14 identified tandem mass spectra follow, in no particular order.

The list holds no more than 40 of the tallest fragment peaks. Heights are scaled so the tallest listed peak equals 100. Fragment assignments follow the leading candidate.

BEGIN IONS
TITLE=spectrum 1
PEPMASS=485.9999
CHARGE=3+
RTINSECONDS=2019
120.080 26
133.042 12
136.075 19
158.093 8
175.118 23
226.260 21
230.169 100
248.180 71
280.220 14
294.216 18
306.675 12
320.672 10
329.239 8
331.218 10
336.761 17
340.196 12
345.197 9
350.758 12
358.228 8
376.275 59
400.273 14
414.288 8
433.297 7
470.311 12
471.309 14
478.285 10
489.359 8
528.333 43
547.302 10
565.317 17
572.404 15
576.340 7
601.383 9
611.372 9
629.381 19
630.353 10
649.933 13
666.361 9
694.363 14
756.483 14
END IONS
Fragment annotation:
mz,ion
376.275,y1
572.404,y3
756.483,y5
294.216,b1^2
350.758,b2^2
230.169,tag ion
Top hit: [+229.1629]-K[+229.1629]IPSPVK[+229.1629]
Est. probability: 0.90

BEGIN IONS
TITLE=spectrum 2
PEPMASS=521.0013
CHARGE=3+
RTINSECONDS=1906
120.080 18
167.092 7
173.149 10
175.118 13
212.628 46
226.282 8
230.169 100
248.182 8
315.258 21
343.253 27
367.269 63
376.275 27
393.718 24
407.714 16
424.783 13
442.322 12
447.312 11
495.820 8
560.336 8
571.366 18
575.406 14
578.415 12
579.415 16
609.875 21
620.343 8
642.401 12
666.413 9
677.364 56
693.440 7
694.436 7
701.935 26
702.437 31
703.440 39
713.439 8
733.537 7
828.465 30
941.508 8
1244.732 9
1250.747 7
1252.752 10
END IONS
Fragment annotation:
mz,ion
376.275,y1
733.537,y2
367.269,y2^2
495.820,y4^2
609.875,y6^2
343.253,b1
571.366,b3
828.465,b5
315.258,a1
230.169,tag ion
Top hit: [+229.1629]-LDIQEK[+229.1629]K[+229.1629]
Est. probability: 0.90

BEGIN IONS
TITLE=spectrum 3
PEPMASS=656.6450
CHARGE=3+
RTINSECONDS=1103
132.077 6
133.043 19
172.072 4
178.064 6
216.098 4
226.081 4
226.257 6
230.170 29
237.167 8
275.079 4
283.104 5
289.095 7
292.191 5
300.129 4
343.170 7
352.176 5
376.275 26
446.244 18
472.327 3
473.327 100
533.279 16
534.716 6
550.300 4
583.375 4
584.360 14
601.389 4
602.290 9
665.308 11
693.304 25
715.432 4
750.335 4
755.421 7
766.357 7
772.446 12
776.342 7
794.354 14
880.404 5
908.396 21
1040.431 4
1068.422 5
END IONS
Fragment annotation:
mz,ion
376.275,y1
473.327,y2
237.167,y2^2
601.389,y3
715.432,y4
772.446,y5
446.244,b2
533.279,b3
693.304,b4
794.354,b5
908.396,b6
1068.422,b7
583.375,y3-18
584.360,y3-17
755.421,y5-17
776.342,b5-18
665.308,a4
766.357,a5
880.404,a6
1040.431,a7
172.072,GN internal
216.098,TN internal
275.079,NC[+57.0215] internal
289.095,C[+57.0215]Q internal
300.129,QGN internal
133.043,imm(C(cam))
230.170,tag ion
Top hit: [+229.1629]-TDSC[+57.0215]TNC[+57.0215]QGNQPK[+229.1629]
Est. probability: 0.99

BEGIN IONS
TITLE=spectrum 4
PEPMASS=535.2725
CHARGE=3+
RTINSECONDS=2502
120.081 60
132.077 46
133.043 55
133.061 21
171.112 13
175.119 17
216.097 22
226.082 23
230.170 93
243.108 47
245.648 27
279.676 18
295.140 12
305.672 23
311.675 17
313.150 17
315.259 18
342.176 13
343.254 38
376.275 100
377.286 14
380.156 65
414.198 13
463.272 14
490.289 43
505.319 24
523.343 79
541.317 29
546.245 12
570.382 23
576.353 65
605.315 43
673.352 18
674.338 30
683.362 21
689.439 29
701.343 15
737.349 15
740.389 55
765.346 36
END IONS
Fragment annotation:
mz,ion
376.275,y1
523.343,y2
740.389,y4
343.254,b1
490.289,b2
605.315,b3
765.346,b4
541.317,b3-64
701.343,b4-64
315.259,a1
737.349,a4
120.081,imm(F)
133.043,imm(C(cam))
230.170,tag ion
Top hit: [+229.1629]-IM[+15.9949]DC[+57.0215]VGC[+57.0215]FK[+229.1629]
Est. probability: 0.99

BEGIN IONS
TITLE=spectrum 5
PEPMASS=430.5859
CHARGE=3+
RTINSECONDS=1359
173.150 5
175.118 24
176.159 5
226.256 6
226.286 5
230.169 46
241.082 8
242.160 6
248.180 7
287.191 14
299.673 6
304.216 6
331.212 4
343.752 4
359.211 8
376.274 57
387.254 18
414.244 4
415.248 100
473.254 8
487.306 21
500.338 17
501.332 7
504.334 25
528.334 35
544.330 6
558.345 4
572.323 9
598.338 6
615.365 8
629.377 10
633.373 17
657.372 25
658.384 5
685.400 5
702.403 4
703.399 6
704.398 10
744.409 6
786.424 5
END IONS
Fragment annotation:
mz,ion
376.274,y1
504.334,y2
633.373,y3
287.191,b1
415.248,b2
528.334,b3
657.372,b4
786.424,b5
487.306,y2-17
615.365,y3-18
744.409,y4-18
387.254,a2
500.338,a3
629.377,a4
230.169,tag ion
Top hit: [+229.1629]-GQIEEQK[+229.1629]
Est. probability: 0.99

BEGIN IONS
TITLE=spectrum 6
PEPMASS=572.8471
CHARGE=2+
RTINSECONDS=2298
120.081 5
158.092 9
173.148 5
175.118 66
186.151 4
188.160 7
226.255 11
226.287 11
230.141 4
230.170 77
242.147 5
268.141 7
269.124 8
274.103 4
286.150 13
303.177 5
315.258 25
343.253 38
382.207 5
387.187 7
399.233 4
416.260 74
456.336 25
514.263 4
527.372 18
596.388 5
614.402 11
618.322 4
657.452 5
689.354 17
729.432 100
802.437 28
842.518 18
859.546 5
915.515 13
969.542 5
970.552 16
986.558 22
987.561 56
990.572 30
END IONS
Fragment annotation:
mz,ion
175.118,y1
303.177,y2
416.260,y3
618.322,y5
689.354,y6
802.437,y7
343.253,b1
456.336,b2
527.372,b3
614.402,b4
729.432,b5
842.518,b6
158.092,y1-17
286.150,y2-17
399.233,y3-17
514.263,y4-17
596.388,b4-18
315.258,a1
242.147,LQ internal
274.103,ASD internal
387.187,LASD internal
230.170,tag ion
Top hit: [+229.1629]-LLASDLQR
Est. probability: 0.99

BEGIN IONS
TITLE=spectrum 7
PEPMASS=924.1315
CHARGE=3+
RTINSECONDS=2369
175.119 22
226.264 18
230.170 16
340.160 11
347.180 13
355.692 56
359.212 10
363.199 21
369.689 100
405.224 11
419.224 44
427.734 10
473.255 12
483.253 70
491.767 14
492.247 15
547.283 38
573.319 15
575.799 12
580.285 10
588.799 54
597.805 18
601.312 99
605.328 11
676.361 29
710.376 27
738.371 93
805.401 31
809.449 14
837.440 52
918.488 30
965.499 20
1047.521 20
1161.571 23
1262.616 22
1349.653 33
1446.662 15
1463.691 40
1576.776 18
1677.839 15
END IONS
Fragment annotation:
mz,ion
175.119,y1
363.199,y3
605.328,y5
676.361,y6
805.401,y7
918.488,y8
1047.521,y9
1161.571,y10
1262.616,y11
1349.653,y12
1463.691,y13
1576.776,y14
1677.839,y15
359.212,b1
473.255,b2
601.312,b3
738.371,b4
369.689,b4^2
837.440,b5
419.224,b5^2
965.499,b6
483.253,b6^2
547.283,b7^2
597.805,b8^2
1446.662,y13-17
588.799,b8-18^2
573.319,a3
710.376,a4
809.449,a5
230.170,tag ion
Top hit: [+229.1629]-ENQHVQQTLNSTNEIEALETSR
Est. probability: 0.99

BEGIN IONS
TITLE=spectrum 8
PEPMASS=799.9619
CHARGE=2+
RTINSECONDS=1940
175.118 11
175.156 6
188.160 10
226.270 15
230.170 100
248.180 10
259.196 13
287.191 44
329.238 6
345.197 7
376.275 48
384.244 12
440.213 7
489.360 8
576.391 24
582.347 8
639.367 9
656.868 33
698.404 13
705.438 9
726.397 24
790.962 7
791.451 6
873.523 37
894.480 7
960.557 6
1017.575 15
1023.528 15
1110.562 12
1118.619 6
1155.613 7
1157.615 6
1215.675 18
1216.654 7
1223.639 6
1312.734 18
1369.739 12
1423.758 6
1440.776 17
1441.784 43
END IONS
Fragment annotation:
mz,ion
376.275,y1
489.360,y2
576.391,y3
705.438,y4
873.523,y6
960.557,y7
1017.575,y8
1118.619,y9
1215.675,y10
1312.734,y11
656.868,y11^2
287.191,b1
384.244,b2
582.347,b4
639.367,b5
726.397,b6
894.480,b8
1023.528,b9
1110.562,b10
1223.639,b11
259.196,a1
698.404,a6
790.962,prec-18^2
791.451,prec-17^2
440.213,PPTGS internal
230.170,tag ion
Top hit: [+229.1629]-GPPTGSPAESIK[+229.1629]
Est. probability: 0.99

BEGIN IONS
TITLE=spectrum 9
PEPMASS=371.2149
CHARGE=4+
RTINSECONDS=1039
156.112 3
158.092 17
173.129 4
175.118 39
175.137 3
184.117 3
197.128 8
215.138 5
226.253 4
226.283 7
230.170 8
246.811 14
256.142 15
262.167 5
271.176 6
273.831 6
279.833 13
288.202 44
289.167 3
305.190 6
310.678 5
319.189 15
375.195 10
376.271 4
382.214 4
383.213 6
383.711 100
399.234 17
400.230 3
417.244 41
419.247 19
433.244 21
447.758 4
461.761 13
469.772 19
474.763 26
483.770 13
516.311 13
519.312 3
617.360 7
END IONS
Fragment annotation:
mz,ion
175.118,y1
288.202,y2
417.244,y3
516.311,y4
617.360,y5
184.117,b1^2
262.167,b2^2
319.189,b3^2
383.711,b4^2
256.142,b4^3
433.244,b5^2
289.167,b5^3
483.770,b6^2
158.092,y1-17
271.176,y2-17
399.234,y3-18
310.678,b3-17^2
375.195,b4-17^2
474.763,b6-18^2
230.170,tag ion
Top hit: [+229.1629]-HRNEVTVELR
Est. probability: 0.99

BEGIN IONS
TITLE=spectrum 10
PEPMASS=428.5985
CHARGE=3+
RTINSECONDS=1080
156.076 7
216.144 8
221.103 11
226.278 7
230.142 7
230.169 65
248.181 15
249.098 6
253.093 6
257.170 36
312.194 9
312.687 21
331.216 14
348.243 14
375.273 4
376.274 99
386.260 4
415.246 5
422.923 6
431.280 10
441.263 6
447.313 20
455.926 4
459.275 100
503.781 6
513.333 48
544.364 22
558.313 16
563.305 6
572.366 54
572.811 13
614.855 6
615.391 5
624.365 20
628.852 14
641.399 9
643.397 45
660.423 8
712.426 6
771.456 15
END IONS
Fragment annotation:
mz,ion
376.274,y1
513.333,y2
257.170,y2^2
641.399,y3
712.426,y4
331.216,b1
459.275,b2
572.366,b3
643.397,b4
771.456,b5
624.365,y3-17
312.687,y3-17^2
441.263,b2-18
431.280,a2
544.364,a3
422.923,prec-17^3
230.169,tag ion
Top hit: [+229.1629]-TQLAQHK[+229.1629]
Est. probability: 0.99

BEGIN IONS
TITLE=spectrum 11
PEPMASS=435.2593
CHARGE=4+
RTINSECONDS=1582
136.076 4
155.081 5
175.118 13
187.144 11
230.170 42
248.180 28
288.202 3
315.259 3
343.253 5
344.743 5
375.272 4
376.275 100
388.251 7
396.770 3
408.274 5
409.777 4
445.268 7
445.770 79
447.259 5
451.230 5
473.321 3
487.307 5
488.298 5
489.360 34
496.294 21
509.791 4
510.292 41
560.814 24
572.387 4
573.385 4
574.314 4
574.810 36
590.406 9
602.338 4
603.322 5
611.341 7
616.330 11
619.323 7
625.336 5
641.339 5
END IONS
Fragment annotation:
mz,ion
376.275,y1
489.360,y2
590.406,y3
344.743,b2^2
445.770,b4^2
510.292,b5^2
574.810,b6^2
625.336,b7^2
573.385,y3-17
616.330,b7-18^2
230.170,tag ion
Top hit: [+229.1629]-TK[+229.1629]SDEETLK[+229.1629]
Est. probability: 0.99

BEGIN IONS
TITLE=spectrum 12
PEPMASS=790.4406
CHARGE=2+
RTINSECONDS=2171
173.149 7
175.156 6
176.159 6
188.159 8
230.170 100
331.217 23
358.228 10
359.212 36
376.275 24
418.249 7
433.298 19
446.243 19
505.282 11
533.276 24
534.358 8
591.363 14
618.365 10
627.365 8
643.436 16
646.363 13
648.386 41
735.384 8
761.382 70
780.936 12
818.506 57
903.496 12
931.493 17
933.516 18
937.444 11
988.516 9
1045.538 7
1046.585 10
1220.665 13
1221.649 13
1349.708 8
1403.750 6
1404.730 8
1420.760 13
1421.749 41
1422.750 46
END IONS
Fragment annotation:
mz,ion
376.275,y1
433.298,y2
591.363,y4
648.386,y5
818.506,y7
933.516,y8
1046.585,y9
1220.665,y11
359.212,b1
446.243,b2
533.276,b3
646.363,b4
761.382,b5
931.493,b7
988.516,b8
1045.538,b9
331.217,a1
418.249,a2
505.282,a3
618.365,a4
903.496,a7
780.936,prec-18^2
230.170,tag ion
Top hit: [+229.1629]-ESSLDGLGGTGK[+229.1629] picked at isotope +1
Est. probability: 0.90

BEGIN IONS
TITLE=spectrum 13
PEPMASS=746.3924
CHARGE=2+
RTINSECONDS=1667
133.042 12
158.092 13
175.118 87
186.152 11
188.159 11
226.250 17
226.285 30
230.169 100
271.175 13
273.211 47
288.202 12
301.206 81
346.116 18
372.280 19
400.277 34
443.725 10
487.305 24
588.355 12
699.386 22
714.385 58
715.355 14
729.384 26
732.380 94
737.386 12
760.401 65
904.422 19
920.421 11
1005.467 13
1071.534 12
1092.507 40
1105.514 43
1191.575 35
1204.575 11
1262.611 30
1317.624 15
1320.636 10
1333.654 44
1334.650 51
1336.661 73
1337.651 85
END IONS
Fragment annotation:
mz,ion
175.118,y1
288.202,y2
732.380,y6
904.422,y8
1005.467,y9
1092.507,y10
1191.575,y11
301.206,b1
400.277,b2
487.305,b3
588.355,b4
760.401,b6
920.421,b7
1105.514,b9
1204.575,b10
158.092,y1-17
271.175,y2-17
715.355,y6-17
273.211,a1
372.280,a2
737.386,prec-18^2
346.116,C[+57.0215]GQ internal
133.042,imm(C(cam))
230.169,tag ion
Top hit: [+229.1629]-AVSTGDC[+57.0215]GQVLR
Est. probability: 0.99

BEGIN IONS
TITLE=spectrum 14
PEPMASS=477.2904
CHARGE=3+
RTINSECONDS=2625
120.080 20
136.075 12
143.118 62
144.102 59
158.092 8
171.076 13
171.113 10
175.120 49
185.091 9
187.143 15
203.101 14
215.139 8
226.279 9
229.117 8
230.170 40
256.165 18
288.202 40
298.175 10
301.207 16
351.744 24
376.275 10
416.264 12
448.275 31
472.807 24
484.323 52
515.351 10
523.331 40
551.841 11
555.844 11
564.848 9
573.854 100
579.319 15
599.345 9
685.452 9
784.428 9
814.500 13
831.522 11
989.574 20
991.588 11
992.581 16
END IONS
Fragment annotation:
mz,ion
175.120,y1
351.744,y4^2
831.522,y5
416.264,y5^2
472.807,y6^2
523.331,y7^2
573.854,y8^2
171.076,b2
158.092,y1-17
515.351,y2-17
685.452,y4-17
814.500,y5-17
564.848,y8-18^2
256.165,a3
143.118,GI-28 internal
171.113,GI internal
185.091,TT-18 internal
187.143,IT-28 internal
203.101,TT internal
215.139,IT internal
230.170,tag ion
Top hit: [+42.0106]-AGITTIEAVK[+229.1629]R
Est. probability: 0.99

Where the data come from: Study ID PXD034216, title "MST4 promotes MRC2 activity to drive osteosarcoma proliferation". Organism(s): Homo sapiens. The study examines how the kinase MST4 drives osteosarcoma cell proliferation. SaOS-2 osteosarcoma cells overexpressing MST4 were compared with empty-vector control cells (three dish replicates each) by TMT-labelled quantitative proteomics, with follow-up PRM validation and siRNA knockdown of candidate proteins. Sample details: strain: SaOS-2; material: osteosarcoma cells; tmt mix: MST4 overexpression and empty vector control, three replicates each. The peptides come from proteins digested with trypsin. How were the spectra acquired? On Orbitrap Fusion, using HCD.